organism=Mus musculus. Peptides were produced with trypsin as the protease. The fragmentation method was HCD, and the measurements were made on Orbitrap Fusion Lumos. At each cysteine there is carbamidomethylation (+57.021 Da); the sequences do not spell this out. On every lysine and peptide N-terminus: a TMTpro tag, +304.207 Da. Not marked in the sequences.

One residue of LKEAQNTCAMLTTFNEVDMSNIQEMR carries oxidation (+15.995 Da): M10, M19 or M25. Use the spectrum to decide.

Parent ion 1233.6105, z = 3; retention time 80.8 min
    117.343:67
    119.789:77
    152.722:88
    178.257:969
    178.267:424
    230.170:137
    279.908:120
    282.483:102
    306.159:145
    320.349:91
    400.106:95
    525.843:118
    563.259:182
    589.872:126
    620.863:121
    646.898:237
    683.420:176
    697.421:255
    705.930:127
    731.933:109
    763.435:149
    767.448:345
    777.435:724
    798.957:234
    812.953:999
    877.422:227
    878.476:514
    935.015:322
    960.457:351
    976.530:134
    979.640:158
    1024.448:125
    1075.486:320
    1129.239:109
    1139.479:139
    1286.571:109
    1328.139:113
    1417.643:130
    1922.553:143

The modification resides on M19; written in full, LKEAQNTCAMLTTFNEVDM(+15.99)SNIQEMR. M19, not M25, is consistent with y2+ at 306.159, y4+ at 563.259 and y7+ at 877.422. M19 fits b10++ at 878.476, b11++ at 935.015 and y9+ at 1139.479; the alternative, M10, fails to.

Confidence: near certain, 98%
Matched peaks: y2+ (306.16), b4++ (525.84), y4+ (563.26), b5++ (589.87), b6++ (646.90), b7++ (697.42), b8++ (777.44), b9++ (812.95), y7+ (877.42), b10++ (878.48), b11++ (935.02), y8-CH4SO+ (960.46), b12-H2O++ (976.53), b3+ (979.64), y8+ (1024.45), y9-CH4SO+ (1075.49), y9+ (1139.48), y12-CH4SO+ (1417.64)